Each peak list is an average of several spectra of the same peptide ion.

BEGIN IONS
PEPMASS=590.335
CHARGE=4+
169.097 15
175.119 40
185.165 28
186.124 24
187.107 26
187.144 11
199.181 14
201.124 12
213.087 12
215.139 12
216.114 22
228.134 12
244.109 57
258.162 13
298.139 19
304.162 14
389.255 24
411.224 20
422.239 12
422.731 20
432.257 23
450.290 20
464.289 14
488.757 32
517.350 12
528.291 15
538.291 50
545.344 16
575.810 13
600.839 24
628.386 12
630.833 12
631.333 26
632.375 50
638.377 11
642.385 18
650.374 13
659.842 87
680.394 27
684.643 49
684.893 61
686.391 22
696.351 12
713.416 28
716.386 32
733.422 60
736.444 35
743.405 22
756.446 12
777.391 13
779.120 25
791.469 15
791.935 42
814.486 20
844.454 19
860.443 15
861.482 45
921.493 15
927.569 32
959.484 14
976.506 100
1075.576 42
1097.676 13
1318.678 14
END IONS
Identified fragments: 175.119 -> y1 +R | 304.162 -> y2 +E | 432.257 -> y3 +K | 545.344 -> y4 +L | 632.375 -> y5 +S | 733.422 -> y6 +T | 861.482 -> y7 +Q | 976.506 -> y8 +D | 488.757 -> y8++ | 1075.576 -> y9 +V | 538.291 -> y9++ | 631.333 -> y10++ +W | 1318.678 -> y11 +G | 659.842 -> y11++ | 716.386 -> y12++ +L | 921.493 -> y16++ | 389.255 -> b3 +KFI | 517.350 -> b4 +K | 814.486 -> b7 +PAE | 927.569 -> b8 +L | 464.289 -> b8++ | 1097.676 -> b10 +LG | 642.385 -> b11++ +W | 844.454 -> y7-NH3 | 422.239 -> y7-H2O++ | 422.731 -> y7-NH3++ | 959.484 -> y8-NH3 | 258.162 -> b2-H2O | 186.124 -> b3-H2O++ | 169.097 -> int PA | 201.124 -> int SL | 216.114 -> int GW-CO | 244.109 -> int GW | 298.139 -> int PAE | 411.224 -> int PAEL
First choice: KFIKPAELLGWVDQTSLKER
Chance of being right: 99%
Not ruled out: none
Mods: none; Formula: C109H176N28O30; Share of listed intensity explained: 63%; Bonds covered: 15 of 19; Protein: Ubiquinone biosynthesis O-methyltransferase (ubiG, P17993); Protein positions: 190-209; Organism: Escherichia coli

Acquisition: Species of origin: Escherichia coli. Peptides were fragmented with HCD.